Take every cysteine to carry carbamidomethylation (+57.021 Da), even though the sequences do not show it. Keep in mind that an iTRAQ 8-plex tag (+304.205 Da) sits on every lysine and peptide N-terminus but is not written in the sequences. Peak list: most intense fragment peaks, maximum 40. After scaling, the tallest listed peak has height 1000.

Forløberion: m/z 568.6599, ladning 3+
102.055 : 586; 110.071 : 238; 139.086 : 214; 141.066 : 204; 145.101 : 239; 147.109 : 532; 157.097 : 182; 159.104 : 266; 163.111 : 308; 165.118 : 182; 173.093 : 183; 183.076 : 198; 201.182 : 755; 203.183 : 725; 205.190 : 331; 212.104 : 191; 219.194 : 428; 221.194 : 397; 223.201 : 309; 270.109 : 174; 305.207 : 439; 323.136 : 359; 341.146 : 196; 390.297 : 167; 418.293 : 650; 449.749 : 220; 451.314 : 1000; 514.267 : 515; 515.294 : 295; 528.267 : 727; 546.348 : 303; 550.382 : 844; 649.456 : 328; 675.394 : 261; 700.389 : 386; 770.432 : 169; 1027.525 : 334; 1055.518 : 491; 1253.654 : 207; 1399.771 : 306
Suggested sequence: IQEAGTEVVK + a sodium ion in place of a proton (+21.982 Da) (site open)
ID confidence: fairly confident
Could also be: none close
Source protein: Malate dehydrogenase (MDH2, A0A8C2S6Z1)
Species: Capra hircus
Precursor neutral mass: 1702.958 Da
Assigned peaks: Imm-E 102.055, whole tag 305.207, a1 390.297, b1 418.293, y1 451.314, y7²⁺ 515.294, b2 546.348, y2 550.382, b3 675.394, a7 1027.525, b7 1055.518, b9 1253.654

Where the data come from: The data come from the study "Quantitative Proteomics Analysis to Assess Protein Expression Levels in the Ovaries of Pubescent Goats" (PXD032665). Derived from Capra hircus. The sample: strain: Anhui white goat; material: ovary; itraq mix: prepubertal and pubertal ovaries. Digested with trypsin. The experiment used Q Exactive HF as its mass spectrometer.